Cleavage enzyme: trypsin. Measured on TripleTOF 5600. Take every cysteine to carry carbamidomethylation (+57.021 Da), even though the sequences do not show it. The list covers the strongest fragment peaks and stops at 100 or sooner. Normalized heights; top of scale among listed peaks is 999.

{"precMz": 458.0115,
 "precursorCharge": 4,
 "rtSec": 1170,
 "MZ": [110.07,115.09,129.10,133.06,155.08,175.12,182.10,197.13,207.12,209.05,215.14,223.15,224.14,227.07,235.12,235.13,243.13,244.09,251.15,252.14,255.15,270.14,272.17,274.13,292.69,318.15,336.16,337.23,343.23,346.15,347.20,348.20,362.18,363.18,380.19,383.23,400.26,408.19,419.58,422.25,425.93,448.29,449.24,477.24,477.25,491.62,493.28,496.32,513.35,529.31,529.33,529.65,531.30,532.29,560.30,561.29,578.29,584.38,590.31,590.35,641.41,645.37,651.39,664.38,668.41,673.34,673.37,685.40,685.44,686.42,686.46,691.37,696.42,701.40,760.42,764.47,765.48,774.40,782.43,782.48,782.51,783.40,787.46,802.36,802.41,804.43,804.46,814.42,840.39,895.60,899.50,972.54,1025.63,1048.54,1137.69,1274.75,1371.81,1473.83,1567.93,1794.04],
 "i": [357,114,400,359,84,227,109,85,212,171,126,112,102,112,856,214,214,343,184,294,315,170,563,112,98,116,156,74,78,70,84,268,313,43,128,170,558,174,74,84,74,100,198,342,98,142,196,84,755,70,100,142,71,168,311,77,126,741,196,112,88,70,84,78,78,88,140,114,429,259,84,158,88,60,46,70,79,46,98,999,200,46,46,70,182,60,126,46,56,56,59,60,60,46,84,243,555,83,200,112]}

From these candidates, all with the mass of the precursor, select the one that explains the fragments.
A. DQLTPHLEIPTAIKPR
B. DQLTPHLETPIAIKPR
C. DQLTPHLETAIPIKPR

(A)
A count of matched b and y ions gives 18 for A, 15 for B and 13 for C.

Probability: 0.99
Fragment assignments: y(7) 782.48; internal PH 235.12; y(4) 513.35; y(5) 584.38; y(2) 272.17; y(3) 400.26; y(12) 1371.81; y(6) 685.44; immonium H 110.07; b(2) 244.09; y(2)-NH3 255.15; internal HLE-H2O 362.18; internal PHL 348.20; y(12)++ 686.42; y(11) 1274.75; y(1) 175.12; internal LE 243.13; internal PH-CO 207.12; y(14)-H2O 1567.93; internal HLEI 493.28; internal HL 251.15; y(3)-NH3 383.23; internal PTA 270.14; internal TPH 336.16; y(13)+++ 491.62; internal HLE 380.19; internal LT 215.14; internal TPH-H2O 318.15; internal HL-CO 223.15; b(2)-NH3 227.07; y(8)++ 448.29; y(5)++ 292.69; internal LT-H2O 197.13; y(4)-NH3 496.32; y(10) 1137.69; y(7)-NH3 765.48; y(6)-NH3 668.41; y(6)++ 343.23; y(14)+++ 529.31; y(7)-H2O 764.47; y(8) 895.60